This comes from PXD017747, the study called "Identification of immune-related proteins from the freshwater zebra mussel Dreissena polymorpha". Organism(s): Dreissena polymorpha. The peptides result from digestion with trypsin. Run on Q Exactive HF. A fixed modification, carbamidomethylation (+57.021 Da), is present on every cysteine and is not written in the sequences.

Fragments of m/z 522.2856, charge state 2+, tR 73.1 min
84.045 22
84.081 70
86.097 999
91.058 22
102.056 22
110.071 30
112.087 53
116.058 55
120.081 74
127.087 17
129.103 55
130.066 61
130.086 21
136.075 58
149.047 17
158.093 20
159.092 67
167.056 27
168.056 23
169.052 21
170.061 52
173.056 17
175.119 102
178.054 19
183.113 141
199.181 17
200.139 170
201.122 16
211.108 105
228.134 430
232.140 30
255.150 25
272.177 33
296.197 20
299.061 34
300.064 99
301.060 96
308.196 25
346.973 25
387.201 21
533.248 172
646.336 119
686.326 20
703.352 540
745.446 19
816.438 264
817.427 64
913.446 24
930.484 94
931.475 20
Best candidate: INIGIN[Ammonia-loss]GFGR
P(correct): 70%
Peaks accounted for: 86.097 [L/I immonium]; 112.087 [R-NH3 immonium]; 120.081 [F immonium]; 158.093 [y1-NH3]; 175.119 [y1]; 200.139 [a2]; 211.108 [b2-NH3]; 228.134 [b2]; 232.140 [y2]; 533.248 [y5]; 646.336 [y6]; 686.326 [y7-NH3]; 703.352 [y7]; 816.438 [y8]; 913.446 [y9-NH3]; 930.484 [y9]